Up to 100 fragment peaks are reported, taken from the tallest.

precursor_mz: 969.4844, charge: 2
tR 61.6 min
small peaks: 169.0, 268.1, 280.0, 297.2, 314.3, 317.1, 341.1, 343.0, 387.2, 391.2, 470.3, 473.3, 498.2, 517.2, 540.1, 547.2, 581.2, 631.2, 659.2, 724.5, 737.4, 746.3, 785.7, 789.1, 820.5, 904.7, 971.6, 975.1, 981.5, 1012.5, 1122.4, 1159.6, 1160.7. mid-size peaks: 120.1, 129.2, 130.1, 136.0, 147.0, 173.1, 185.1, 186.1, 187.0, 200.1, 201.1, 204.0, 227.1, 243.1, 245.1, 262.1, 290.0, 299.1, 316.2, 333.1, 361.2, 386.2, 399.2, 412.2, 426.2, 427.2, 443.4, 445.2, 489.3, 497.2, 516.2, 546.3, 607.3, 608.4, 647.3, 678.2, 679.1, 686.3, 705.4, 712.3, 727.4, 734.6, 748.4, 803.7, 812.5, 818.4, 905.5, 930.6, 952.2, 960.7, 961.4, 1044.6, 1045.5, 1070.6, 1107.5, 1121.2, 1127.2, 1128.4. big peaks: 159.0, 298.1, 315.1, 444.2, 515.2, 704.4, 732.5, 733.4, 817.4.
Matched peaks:
298.1	b2-H2O
515.2	b4
444.2	b3
704.4	y7
159.0	imm W
817.4	y8
516.2	b4 13C
678.2	b5
705.4	y7 13C
316.2	b2
445.2	b3 13C
262.1	y2
960.7	precursor-H2O^2+
546.3	y5
1044.6	y10
818.4	y8 13C
426.2	b3-H2O
130.1	b1 or y1-NH3
497.2	b4-H2O
647.3	y6
930.6	y9
136.0	imm Y
361.2	y3
1045.5	y10 13C
147.0	y1
686.3	y7-H2O
679.1	b5 13C
712.3	y13^2+
489.3	y4
245.1	y2-NH3
547.2	y5 13C
1159.6	y11
Proposed sequence: (ac)-SWQAYTDNLIGTGKVDK (confident)
Molecular formula: C86H132N22O29; Calculated monoisotopic mass: 1936.9531 Da; Mass error: +0.6 ppm; Explained intensity: 49%; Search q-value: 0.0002; Order not shown by the fragments: S1-W2

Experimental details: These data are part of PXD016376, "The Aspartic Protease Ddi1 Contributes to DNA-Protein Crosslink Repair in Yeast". Source organism: Saccharomyces cerevisiae. The sample: material: chromatin fraction. The digest was prepared with trypsin. Instrument: Orbitrap Fusion (fragmentation by HCD). Fragment masses are of low resolution, good to about 0.5 m/z.